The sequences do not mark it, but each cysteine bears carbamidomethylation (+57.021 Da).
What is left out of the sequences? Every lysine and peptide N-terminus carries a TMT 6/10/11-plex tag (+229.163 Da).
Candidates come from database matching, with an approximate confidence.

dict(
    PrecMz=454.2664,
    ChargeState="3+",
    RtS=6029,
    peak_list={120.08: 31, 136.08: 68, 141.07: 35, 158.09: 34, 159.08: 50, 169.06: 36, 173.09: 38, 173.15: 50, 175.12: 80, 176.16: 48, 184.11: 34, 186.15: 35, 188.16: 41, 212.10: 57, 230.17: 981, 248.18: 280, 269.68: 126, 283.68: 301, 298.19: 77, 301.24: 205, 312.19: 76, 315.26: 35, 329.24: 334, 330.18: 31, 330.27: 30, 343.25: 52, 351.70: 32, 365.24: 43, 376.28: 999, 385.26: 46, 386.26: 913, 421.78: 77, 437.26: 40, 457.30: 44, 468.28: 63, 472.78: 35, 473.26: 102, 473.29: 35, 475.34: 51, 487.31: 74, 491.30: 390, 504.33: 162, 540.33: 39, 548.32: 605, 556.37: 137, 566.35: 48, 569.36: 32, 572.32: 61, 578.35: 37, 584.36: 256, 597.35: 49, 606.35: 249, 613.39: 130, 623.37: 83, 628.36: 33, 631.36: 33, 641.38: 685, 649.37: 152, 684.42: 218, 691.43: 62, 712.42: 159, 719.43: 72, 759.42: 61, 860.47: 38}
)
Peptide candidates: {"VGPTGATGDK": "99%"}
Formula: C53[13C]8H103N13[15N]2O19 | Mass error: +0.7 ppm | Bond coverage: 8 of 9 | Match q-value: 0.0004 | From protein: Collagen alpha-2(V) chain (COL5A2, P05997) | Location: 1019-1028 | Organism: Homo sapiens
Peaks accounted for: int(TG-H2O) = 141.07, int(TG) = 159.08, int(AT) = 173.09, intact tag = 230.17, a1 = 301.24, b1 = 329.24, y5-H2O²⁺ = 351.70, y1 = 376.28, b2 = 386.26, y2-H2O = 473.29, y2 = 491.30, y3 = 548.32, a4 = 556.37, b4-H2O = 566.35, b4 = 584.36, a5 = 613.39, b5-H2O = 623.37, y4-H2O = 631.36, b5 = 641.38, y4 = 649.37, a6 = 684.42, b6 = 712.42, y6-H2O = 759.42, y7-H2O = 860.47

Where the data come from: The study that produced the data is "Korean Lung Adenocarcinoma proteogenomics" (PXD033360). Source species: Homo sapiens. The sample: material: lung tissue; clinical group: never-smoker lung adenocarcinoma without EGFR or ALK alteration; extract: tryptic peptides, high-pH reversed-phase fraction, global proteome; fraction: 18. The protease here was trypsin. Instrument = Q Exactive; fragmentation = HCD.